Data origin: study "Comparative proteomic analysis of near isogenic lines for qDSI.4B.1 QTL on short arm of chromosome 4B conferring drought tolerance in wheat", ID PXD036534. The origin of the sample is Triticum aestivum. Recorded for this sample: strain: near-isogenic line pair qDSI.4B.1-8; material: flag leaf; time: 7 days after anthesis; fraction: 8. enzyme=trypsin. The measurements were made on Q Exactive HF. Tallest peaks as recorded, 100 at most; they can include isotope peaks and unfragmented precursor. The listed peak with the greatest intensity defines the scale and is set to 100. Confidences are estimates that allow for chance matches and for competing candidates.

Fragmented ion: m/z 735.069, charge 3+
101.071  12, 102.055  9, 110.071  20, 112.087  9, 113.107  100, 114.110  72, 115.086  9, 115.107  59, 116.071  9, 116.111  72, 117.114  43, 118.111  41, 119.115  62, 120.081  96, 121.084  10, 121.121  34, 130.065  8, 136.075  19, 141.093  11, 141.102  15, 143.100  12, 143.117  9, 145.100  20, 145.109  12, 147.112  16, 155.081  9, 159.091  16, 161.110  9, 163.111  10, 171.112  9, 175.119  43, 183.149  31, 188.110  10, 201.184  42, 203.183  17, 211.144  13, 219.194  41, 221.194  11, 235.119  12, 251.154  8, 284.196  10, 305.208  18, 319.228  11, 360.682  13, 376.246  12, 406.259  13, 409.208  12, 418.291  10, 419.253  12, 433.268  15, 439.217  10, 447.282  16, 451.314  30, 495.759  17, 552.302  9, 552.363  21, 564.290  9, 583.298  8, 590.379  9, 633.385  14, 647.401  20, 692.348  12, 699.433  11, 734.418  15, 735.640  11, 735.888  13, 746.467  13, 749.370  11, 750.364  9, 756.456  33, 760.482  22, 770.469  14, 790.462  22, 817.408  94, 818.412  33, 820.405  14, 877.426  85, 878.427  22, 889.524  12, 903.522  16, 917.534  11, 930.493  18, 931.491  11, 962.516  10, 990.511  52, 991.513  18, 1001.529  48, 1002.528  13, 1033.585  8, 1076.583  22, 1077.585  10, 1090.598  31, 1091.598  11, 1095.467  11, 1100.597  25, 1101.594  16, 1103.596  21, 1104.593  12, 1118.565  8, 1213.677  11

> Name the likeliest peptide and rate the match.
#1 [iTRAQ8plex]-NTGDGAGILVALPHNFFR: 99%

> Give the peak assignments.
110.071 (immonium H) | 112.087 (immonium R-17) | 113.107 (reporter) | 114.110 (reporter) | 115.107 (reporter) | 116.111 (reporter) | 117.114 (reporter) | 118.111 (reporter) | 119.115 (reporter) | 121.121 (reporter) | 175.119 (y1) | 284.196 (int(GIL)) | 360.682 (y5^2) | 409.208 (y6^2) | 419.253 (b1) | 583.298 (y4) | 692.348 (b4) | 749.370 (b5) | 817.408 (y6) | 818.412 (y6 M+1) | 820.405 (b6) | 877.426 (b7) | 878.427 (b7 M+1) | 930.493 (y7) | 931.491 (y7 M+1) | 962.516 (a8) | 990.511 (b8) | 991.513 (b8 M+1) | 1001.529 (y8) | 1002.528 (y8 M+1) | 1100.597 (y9) | 1101.594 (y9 M+1) | 1103.596 (b9) | 1104.593 (b9 M+1) | 1213.677 (y10)

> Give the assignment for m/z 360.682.
The ion observed at m/z 360.682 is y5^2. It represents the last 5 residues (HNFFR), charge 2+.